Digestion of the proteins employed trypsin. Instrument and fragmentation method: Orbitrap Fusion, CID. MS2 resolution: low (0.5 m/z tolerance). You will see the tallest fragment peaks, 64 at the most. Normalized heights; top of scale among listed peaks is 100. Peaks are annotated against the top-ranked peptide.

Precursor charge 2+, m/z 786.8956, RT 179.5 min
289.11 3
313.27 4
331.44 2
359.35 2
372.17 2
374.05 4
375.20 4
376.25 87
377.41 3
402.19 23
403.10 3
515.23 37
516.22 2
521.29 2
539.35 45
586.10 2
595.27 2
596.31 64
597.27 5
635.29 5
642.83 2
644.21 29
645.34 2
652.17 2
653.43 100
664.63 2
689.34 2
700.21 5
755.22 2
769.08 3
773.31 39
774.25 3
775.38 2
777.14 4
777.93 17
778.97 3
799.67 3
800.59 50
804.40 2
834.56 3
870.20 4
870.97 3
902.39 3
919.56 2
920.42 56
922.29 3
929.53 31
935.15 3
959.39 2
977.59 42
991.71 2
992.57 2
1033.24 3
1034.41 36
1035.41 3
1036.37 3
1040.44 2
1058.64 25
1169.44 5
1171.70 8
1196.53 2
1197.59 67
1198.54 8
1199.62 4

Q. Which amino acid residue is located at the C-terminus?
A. Lysine, written K.

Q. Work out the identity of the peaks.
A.
y1 +K[TMT6plex]: 376.25
y2 +Y: 539.35
y3 +G: 596.31
y4 +G: 653.43
y5 +F: 800.59
y6 +E: 929.53
y7 +E: 1058.64
y8 +L: 1171.70
b2 +[Acetyl]-MD: 289.11
b3 +L: 402.19
b4 +L: 515.23
b5 +E: 644.21
b6 +E: 773.31
b7 +F: 920.42
b8 +G: 977.59
b9 +G: 1034.41
b10 +Y: 1197.59
y2-H2O: 521.29
b7-H2O: 902.39
b8-H2O: 959.39
a3: 374.05
precursor-H2O++: 777.93
y1 iso1: 377.41
b3 iso1: 403.10
b4 iso1: 516.22
y3 iso1: 597.27
b5 iso1: 645.34
b6 iso1: 774.25
b9 iso1: 1035.41
b10 iso1: 1198.54

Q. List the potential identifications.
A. [Acetyl]-MDLLEEFGGYK[TMT6plex]
Est. probability: 0.99

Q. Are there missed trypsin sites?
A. There are none.

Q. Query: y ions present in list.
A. y1, y2, y3, y4, y5, y6, y7 and y8.